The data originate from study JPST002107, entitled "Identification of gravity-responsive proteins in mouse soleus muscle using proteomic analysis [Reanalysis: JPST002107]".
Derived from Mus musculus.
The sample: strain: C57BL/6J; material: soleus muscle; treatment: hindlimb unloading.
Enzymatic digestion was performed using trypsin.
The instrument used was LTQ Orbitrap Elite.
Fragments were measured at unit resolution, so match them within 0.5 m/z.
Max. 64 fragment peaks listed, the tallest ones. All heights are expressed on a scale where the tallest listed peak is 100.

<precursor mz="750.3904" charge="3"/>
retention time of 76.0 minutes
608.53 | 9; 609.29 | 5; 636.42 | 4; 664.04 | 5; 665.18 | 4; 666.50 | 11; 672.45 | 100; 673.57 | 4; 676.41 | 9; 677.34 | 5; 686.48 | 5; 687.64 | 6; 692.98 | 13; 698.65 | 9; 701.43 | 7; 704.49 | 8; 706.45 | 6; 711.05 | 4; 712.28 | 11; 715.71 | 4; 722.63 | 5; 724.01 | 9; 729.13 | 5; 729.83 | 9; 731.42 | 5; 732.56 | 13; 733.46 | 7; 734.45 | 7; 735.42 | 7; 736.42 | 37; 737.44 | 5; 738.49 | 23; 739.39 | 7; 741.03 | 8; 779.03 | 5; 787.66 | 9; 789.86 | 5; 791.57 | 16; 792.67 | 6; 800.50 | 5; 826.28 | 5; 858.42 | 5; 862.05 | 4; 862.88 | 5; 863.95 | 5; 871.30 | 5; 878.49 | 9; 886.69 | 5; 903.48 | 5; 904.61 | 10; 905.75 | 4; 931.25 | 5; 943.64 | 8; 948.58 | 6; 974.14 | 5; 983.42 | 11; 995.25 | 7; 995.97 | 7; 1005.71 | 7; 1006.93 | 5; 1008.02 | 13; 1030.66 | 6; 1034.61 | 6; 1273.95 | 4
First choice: [Carbamyl]-LQGGKDFNMPLTISSLKDGGK
Confidence: moderate
Alternatives: LQGGK[Carbamyl]DFNMPLTISSLKDGGK (very weak)
Positional isomers that this scan does not fully resolve.
Neutral mass: 2248.149 Da
Labelled peaks under the best match:
  791.57 y8
  983.42 y19++
  904.61 y9
  608.53 y12++
  729.83 b13++
  698.65 y20+++
  704.49 y7
  1005.71 y10
  1034.61 b9
  792.67 y8 isotope
  903.48 b8
  686.48 y7-H2O
  862.05 y16++
  905.75 y9 isotope